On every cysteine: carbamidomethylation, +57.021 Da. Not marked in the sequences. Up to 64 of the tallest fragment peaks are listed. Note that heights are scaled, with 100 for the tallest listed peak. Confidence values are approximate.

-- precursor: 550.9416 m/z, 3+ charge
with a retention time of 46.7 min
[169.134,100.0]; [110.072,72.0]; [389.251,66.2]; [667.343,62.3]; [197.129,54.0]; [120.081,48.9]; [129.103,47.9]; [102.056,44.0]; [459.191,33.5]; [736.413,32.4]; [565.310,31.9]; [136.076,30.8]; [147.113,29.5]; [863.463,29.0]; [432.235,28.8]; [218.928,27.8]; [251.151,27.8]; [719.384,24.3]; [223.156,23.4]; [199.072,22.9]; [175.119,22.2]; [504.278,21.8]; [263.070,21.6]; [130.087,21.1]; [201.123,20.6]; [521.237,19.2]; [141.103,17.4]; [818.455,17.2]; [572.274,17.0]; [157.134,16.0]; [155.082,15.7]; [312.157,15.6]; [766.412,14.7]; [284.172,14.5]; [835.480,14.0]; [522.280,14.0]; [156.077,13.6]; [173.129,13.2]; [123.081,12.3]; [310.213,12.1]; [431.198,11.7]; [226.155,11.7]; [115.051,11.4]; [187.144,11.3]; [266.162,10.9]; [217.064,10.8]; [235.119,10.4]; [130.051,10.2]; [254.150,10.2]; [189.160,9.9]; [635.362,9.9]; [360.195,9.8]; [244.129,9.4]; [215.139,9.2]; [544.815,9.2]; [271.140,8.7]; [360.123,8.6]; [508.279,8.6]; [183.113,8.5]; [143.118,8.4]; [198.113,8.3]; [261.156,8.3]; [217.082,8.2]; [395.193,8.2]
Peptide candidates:
* M[+15.9949]DPVLSEPVYDK[+114.0429]K (0.98)
Formula: C72H115N17O25S | Monoisotopic mass: 1649.7971 Da | Error: +3.6 ppm | Intensity explained: 42% | Backbone bonds with an ion: 10 of 12 | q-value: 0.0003 | Source protein: Transcription factor RelB (RELB, Q01201)
Annotated peaks: 147.113 (y1), 389.251 (y2), 504.278 (y3), 667.343 (y4), 766.412 (y5), 863.463 (y6), 432.235 (y6^2+), 263.070 (b2), 360.123 (b3), 459.191 (b4), 572.274 (b5), 129.103 (y1-H2O), 130.087 (y1-NH3), 244.129 (y3-NH3^2+), 199.072 (b2-CH4SO), 395.193 (b4-CH4SO), 508.279 (b5-CH4SO), 431.198 (a4), 310.213 (internal-PVL), 312.157 (internal-DPV), 360.195 (internal-PVY), 521.237 (internal-YDK[+114.0429]), 102.056 (imm E), 136.076 (imm Y)
Probable co-eluting peptide: HLSVGAPGVVTITHHK (3+), giving 251.151 (b2), 284.172 (y2), 522.280 (y4), 565.310 (b6), 635.362 (y5), 719.384 (b8), 736.413 (y6), 818.455 (b9), 835.480 (y7)

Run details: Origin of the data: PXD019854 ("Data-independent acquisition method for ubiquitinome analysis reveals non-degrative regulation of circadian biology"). The sample originates from Homo sapiens. Recorded for this sample: strain: U2OS; material: cells; treatment: MG132 (proteasome inhibitor); dose: 10 µM; time: 4 h; medium: DMEM with 10% fetal bovine serum; extract: diGly (K-ε-GG) antibody enrichment; fraction: pool P2. Proteins were proteolysed with trypsin. MS/MS on Q Exactive, fragmentation by HCD.